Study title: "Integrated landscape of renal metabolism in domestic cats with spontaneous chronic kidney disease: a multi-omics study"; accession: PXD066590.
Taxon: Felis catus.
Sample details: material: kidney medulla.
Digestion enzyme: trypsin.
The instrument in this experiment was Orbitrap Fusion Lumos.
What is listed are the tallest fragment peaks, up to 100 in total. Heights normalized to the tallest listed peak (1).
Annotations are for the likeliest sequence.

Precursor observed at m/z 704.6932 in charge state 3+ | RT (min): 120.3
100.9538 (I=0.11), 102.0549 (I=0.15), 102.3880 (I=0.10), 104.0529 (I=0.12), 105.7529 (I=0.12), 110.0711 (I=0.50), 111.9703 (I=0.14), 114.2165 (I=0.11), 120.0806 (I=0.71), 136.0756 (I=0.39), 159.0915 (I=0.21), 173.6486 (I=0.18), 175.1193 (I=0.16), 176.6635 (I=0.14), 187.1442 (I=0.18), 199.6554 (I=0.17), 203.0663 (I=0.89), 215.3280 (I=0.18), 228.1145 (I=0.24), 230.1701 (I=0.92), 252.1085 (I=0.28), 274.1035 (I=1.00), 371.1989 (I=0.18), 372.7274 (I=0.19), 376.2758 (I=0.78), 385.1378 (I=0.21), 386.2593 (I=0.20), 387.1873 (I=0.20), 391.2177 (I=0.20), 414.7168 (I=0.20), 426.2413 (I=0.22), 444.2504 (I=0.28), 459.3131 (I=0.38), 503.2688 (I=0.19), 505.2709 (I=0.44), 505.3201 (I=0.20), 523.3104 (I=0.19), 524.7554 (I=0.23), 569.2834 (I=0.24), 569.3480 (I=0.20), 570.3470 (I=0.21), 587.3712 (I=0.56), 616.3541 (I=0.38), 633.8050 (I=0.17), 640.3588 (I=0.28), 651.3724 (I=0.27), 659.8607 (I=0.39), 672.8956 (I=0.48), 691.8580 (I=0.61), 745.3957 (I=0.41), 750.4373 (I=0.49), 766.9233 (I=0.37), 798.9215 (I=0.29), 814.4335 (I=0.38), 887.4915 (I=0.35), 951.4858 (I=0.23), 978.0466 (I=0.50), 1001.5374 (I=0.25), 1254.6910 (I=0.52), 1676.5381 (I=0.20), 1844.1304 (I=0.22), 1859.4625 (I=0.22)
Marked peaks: y1 +K[+229.1629] 376.2758, y2 +M[+15.9949] 523.3104, y3 +Q 651.3724, y4 +Y 814.4335, y5 +H 951.4858, y9^2 691.8580, y11^2 +TL 798.9215, b2 +SD 203.0663, b3 +A 274.1035, b4 +L 387.1873, y2-64 459.3131, y3-64 587.3712, y4-64 750.4373, y5-64 887.4915, y6-64 1001.5374, y6-17^2 524.7554, y9-64^2 659.8607, y11-64^2 766.9233, immonium E 102.0549, immonium M 104.0529, immonium H 110.0711, immonium F 120.0806, immonium Y 136.0756, whole tag 230.1701
Peptide candidates:
* SDALETLGFLNHYQM[+15.9949]K[+229.1629] - 0.99
Mods: oxidation on M15 and a TMT 6/10/11-plex tag on K16
Chemical formula: C91[13C]4H147N22[15N]O29S
Intensity explained: 55%
Bond coverage: 10 of 15
Protein's organism: Felis catus
Residues the ladder does not order: S1-D2, T6-L7, G8-N11